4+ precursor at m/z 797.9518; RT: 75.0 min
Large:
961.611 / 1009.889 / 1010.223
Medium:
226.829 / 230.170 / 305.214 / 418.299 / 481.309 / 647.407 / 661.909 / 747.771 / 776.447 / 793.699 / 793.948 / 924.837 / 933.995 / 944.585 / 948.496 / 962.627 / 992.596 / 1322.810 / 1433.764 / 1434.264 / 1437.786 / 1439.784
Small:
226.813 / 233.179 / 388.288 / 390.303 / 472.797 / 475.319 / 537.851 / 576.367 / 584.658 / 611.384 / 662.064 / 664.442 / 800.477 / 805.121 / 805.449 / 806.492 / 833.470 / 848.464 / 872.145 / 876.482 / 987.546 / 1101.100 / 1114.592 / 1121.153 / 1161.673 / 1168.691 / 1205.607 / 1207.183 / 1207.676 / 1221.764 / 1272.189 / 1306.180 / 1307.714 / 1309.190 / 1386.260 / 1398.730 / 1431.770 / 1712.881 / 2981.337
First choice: (tmtpro)-LGTAEGDAWNK(tmtpro)DTFIPTVGK(tmtpro)R - confident
PTMs: a TMTpro tag on the N-terminus, a TMTpro tag on K11 and a TMTpro tag on K20 | Precursor mass error: -1.0 ppm | Bond coverage: 14 of 20 | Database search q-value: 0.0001 | Protein: Malate dehydrogenase (mdh, P61973) | Organism: Bdellovibrio bacteriovorus | Precursor neutral mass: 3187.778 Da | Stretches of unproven order: A8-W9, N10-K11, P16-V18, G19-R21
Fragment assignments: 305.214 (tag ion); 390.303 (a1+); 418.299 (b1+); 472.797 (y6-NH3++); 475.319 (b2+); 481.309 (y6++); 537.851 (y7++); 576.367 (b3+); 611.384 (y8++); 647.407 (b4+); 661.909 (y9++); 662.064 (y12+++); 664.442 (y3+); 747.771 (y14+++); 776.447 (b5+); 793.699 (prec-NH3++++); 793.948 (prec-NH3++++ isotope); 805.121 (y16+++); 805.449 (y16+++ isotope); 833.470 (b6+); 848.464 (internal WNK(tmtpro)D); 876.482 (b11++); 933.995 (b12++); 944.585 (y6-NH3+); 948.496 (b7+); 961.611 (y6+); 992.596 (y12++); 1114.592 (b15++); 1121.153 (y14++); 1205.607 (b9+); 1207.183 (y16++); 1207.676 (y16++ isotope); 1221.764 (y8+); 1322.810 (y9+); 1386.260 (y20++)

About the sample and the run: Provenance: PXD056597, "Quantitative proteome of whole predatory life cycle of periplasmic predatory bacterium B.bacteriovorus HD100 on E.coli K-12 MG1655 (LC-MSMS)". Sampled organism(s): Bdellovibrio bacteriovorus HD100. Recorded for this sample: strain: HD100 and K-12 MG1655; material: cell pellet; genotype: wild type; medium: Ca/HEPES buffer. Protein cleavage by trypsin. Spectra were acquired on Orbitrap Fusion Lumos.